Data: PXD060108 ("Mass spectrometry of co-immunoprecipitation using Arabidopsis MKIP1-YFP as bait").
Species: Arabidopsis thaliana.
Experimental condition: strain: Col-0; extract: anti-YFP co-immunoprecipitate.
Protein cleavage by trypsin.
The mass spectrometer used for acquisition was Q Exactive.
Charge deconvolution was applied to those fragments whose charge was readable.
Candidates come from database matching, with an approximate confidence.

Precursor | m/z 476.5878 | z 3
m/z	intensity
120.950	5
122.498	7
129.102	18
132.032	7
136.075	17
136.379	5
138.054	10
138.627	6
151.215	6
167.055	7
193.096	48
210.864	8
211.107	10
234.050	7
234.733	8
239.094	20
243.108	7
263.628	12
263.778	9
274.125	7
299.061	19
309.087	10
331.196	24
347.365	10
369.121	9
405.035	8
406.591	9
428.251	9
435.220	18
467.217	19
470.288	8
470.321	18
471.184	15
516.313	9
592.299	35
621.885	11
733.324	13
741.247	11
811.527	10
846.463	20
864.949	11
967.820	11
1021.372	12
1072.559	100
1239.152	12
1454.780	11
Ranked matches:
#1 INQPEAASTGKPSK 0.90
Matched intensity: 32%
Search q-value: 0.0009
Observed mass: 1426.742 Da
Order not shown by the fragments: I1-Q3, P4-E5, A6-T9, G10-K11, P12-K14
Marked peaks: 129.102 y1-H2O, 211.107 b2-NH3, 331.196 y3, 516.313 y5, 592.299 y12-NH3^2+, 846.463 y9, 1072.559 y11